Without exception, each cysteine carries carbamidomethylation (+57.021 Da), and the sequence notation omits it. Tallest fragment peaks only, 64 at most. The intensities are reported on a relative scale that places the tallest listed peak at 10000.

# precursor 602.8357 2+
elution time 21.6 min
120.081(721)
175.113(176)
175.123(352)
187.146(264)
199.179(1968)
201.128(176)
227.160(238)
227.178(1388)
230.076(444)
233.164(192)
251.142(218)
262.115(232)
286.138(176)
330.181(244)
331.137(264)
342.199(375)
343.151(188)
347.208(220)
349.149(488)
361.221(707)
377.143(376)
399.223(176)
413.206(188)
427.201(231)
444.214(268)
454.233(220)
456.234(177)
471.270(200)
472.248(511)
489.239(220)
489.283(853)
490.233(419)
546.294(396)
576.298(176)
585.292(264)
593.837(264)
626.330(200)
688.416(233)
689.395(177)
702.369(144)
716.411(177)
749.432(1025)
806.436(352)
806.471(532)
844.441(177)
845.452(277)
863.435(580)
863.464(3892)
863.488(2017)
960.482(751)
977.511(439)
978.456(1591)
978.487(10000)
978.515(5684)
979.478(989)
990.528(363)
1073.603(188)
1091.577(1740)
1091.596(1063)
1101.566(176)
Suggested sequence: ILDGGFLQSVR (99%)
Modifications: none | Monoisotopic mass: 1203.6612 Da | Precursor error: -3.6 ppm | Matched intensity: 62% | Backbone bonds with an ion: 8 of 10 | Residues the ladder does not order: F6-L7, S9-V10
Peak annotations:
* 120.081 = imm. F
* 175.123 = y1
* 199.179 = a2
* 227.178 = b2
* 230.076 = int(DGG)
* 262.115 = int(GGF)
* 286.138 = int(LDG)
* 342.199 = b3
* 361.221 = y3
* 377.143 = int(DGGF)
* 399.223 = b4
* 456.234 = b5
* 471.270 = y4-H2O
* 472.248 = y4-NH3
* 489.283 = y4
* 546.294 = y10(2+)
* 585.292 = b6-H2O
* 593.837 = p-H2O(2+)
* 716.411 = b7
* 749.432 = y6
* 806.436 = y7
* 844.441 = b8
* 845.452 = y8-H2O
* 863.464 = y8
* 960.482 = y9-H2O
* 978.487 = y9
* 979.478 = y9 iso1
* 1073.603 = y10-H2O
* 1091.577 = y10

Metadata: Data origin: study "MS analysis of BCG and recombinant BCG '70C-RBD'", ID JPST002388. Enzymatic digestion was performed using trypsin. The mass spectrometer was TripleTOF 5600.